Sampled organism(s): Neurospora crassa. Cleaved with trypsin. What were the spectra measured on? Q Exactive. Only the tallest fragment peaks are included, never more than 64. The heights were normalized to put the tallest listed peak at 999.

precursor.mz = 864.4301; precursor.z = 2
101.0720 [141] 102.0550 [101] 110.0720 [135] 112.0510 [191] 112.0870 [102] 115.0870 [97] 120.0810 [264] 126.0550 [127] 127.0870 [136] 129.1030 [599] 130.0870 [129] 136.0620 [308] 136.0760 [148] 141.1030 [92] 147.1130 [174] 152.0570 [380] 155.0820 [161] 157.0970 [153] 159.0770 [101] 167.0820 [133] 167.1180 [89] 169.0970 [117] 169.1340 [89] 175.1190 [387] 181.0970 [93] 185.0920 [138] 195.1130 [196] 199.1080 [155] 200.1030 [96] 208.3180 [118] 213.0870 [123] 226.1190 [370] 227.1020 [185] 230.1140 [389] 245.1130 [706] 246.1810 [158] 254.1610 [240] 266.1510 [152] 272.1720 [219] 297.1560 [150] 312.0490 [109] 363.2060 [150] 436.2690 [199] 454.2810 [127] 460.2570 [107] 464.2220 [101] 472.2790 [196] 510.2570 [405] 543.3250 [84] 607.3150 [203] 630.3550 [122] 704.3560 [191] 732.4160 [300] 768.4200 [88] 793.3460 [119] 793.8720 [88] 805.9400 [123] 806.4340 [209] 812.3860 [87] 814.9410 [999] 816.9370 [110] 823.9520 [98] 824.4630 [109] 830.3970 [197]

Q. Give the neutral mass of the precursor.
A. Applying (m/z − 1.00728) × 2 yields 1726.846 Da.

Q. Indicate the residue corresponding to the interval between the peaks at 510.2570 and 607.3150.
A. Gap 97.0580: proline (P), residue mass 97.0528.

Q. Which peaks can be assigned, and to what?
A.
245.11  y2 +PE
510.26  y5 +PPA
607.32  y6 +P
704.36  y7 +P
254.16  b2 +RP
830.40  b7
464.22  b8++ +P
227.10  y2-H2O
436.27  b4-H3PO4
732.42  b7-H3PO4
812.39  b7-H2O
266.15  int. PPA
297.16  int. PAQ
460.26  int. PPPPA
101.07  Imm-Q
102.06  Imm-E
112.09  Imm-R-NH3

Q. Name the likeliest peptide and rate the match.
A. RPLS(+79.97)PAQPPPPPPAPE, probability 0.99

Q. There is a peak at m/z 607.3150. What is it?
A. m/z 607.3150 represents y6, namely the last 6 residues (PPPAPE), charge 1+.